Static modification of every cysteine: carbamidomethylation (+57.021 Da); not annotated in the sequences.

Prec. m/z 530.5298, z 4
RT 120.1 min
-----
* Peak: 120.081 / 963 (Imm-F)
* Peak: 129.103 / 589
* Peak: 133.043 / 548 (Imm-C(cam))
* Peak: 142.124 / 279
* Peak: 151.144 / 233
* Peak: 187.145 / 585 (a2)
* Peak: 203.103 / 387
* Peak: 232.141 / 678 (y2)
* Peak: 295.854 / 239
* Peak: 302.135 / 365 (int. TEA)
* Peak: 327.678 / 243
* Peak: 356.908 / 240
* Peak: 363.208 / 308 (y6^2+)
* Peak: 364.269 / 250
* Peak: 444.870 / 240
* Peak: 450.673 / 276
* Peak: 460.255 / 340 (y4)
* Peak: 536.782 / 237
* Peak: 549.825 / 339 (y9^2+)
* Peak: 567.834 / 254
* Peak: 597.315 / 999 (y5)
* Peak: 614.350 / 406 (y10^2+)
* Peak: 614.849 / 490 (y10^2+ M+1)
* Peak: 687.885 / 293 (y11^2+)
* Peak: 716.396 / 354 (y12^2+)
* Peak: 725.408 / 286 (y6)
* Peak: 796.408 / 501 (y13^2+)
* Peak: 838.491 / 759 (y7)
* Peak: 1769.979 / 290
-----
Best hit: LTEALCGFEFIIKHLDGR - 0.99
Formula: C96H151N25O27S
Precursor mass error: -1.5 ppm
Explained intensity: 69%
Protein's organism: Trichoplusia ni
Cleavage: one end was not made by the enzyme
Order not fixed by the main ion series: L1-L5, F10-I11, L15-D16, G17-R18

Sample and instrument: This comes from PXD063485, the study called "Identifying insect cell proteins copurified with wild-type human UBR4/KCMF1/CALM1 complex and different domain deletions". The sample under study is from Trichoplusia ni. Recorded for this sample: strain: High Five cells; material: purified recombinant human UBR4/KCMF1/CALM1 complex with copurified insect proteins; extract: HisTrap affinity and size-exclusion purification. The digesting enzyme was Asp-N. The spectra come from Orbitrap Exploris 480, and fragmentation was by HCD.